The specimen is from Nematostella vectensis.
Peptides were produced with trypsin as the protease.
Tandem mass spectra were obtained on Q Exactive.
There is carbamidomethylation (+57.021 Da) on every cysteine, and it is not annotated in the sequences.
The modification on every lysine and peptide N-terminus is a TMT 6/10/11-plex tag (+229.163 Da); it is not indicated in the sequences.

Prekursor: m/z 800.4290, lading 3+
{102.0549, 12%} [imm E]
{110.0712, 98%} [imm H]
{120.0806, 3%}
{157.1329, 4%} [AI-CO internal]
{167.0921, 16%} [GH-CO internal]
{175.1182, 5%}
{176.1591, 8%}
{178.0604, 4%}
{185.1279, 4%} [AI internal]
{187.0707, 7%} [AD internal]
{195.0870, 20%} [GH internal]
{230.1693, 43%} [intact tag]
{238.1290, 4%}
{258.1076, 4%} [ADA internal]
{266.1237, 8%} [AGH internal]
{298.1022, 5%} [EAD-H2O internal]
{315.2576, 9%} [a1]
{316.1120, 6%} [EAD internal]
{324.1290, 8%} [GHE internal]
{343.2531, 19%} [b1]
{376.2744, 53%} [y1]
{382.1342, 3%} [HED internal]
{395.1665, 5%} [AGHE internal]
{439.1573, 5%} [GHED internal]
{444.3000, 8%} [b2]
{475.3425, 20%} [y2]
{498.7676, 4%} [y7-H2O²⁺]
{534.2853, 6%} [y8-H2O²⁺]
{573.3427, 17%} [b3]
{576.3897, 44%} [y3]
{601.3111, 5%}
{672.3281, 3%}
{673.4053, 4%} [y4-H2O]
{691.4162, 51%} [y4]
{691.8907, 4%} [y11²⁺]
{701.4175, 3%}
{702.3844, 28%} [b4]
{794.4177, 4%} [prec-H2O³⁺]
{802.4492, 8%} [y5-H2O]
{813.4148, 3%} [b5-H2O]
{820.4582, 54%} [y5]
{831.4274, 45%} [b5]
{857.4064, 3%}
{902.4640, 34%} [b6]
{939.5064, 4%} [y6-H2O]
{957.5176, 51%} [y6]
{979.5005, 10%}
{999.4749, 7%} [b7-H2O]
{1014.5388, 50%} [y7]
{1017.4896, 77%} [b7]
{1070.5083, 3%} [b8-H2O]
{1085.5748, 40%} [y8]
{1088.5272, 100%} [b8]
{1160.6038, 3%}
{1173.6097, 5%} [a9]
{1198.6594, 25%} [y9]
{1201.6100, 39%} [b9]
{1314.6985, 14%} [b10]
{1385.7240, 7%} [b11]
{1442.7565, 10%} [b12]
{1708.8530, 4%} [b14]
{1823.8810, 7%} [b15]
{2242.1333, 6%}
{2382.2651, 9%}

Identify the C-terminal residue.
Lysine, written K.

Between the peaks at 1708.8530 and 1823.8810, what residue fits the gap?
The two peaks differ by 115.0280; this matches aspartate (D), residue mass 115.0269.

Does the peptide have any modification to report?
No.

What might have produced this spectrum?
ITEEEADAILAGHEDTVK (0.99)

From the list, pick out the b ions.
b1, b2, b3, b4, b5, b6, b7, b8, b9, b10, b11, b12, b14 and b15.

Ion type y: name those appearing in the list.
y1, y2, y3, y4, y5, y6, y7, y8, y9 and y11.

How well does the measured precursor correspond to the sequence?
The computed m/z is 800.4284; the error is therefore +0.8 ppm.